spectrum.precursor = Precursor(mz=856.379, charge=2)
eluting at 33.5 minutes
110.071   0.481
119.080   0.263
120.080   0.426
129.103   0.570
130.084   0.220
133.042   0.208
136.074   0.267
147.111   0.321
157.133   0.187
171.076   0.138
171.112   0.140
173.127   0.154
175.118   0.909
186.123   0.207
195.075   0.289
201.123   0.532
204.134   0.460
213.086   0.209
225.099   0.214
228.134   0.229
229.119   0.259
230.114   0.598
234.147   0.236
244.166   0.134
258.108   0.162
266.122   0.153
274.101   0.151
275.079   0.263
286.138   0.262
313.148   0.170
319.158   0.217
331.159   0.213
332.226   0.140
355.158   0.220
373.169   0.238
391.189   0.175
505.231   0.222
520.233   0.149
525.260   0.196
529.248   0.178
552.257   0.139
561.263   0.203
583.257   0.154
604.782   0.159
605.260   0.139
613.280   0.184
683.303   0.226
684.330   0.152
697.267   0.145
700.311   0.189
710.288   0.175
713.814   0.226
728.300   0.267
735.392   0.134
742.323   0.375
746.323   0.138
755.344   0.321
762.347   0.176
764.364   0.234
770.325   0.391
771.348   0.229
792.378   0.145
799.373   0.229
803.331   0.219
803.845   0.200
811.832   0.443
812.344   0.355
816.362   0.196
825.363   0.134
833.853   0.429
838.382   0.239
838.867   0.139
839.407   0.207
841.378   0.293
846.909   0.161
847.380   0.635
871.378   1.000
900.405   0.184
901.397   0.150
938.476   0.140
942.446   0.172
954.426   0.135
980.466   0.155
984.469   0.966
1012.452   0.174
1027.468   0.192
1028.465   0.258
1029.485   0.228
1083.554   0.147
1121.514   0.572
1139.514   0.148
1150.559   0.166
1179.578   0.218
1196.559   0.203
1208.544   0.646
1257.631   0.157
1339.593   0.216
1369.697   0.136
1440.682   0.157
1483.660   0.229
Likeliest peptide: DLGSMSHLTSYETDR, 0.99
Chemical formula: C70H110N20O28S
Calculated mass: 1710.7519 Da
Backbone bonds with an ion: 12 of 14
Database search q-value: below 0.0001
Measured neutral mass: 1710.743 Da
Residues whose order the peaks leave open: D1-L2, T13-D14
What each peak is: [(871.378, "y7"), (984.469, "y8"), (175.118, "y1"), (1208.544, "y10"), (847.380, "p-H2O^2"), (1121.514, "y9"), (201.123, "a2"), (110.071, "Imm-H"), (770.325, "y6"), (742.323, "y13^2"), (841.378, "b8"), (728.300, "b7"), (136.074, "Imm-Y"), (286.138, "b3"), (229.119, "b2"), (373.169, "b4"), (1483.660, "y13"), (1029.485, "b10"), (713.814, "y12^2"), (683.303, "y5"), (355.158, "b4-H2O"), (1339.593, "y11"), (225.099, "int. SH"), (561.263, "y9^2"), (700.311, "a7"), (391.189, "y3"), (710.288, "b7-H2O"), (942.446, "b9"), (604.782, "y10^2"), (520.233, "y4"), (171.112, "int. LG"), (552.257, "y9-H2O^2")]

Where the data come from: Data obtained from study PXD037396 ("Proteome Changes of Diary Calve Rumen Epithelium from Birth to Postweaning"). The sample is from Bos taurus. enzyme=trypsin. Acquisition details: instrument Q Exactive HF, fragmentation HCD.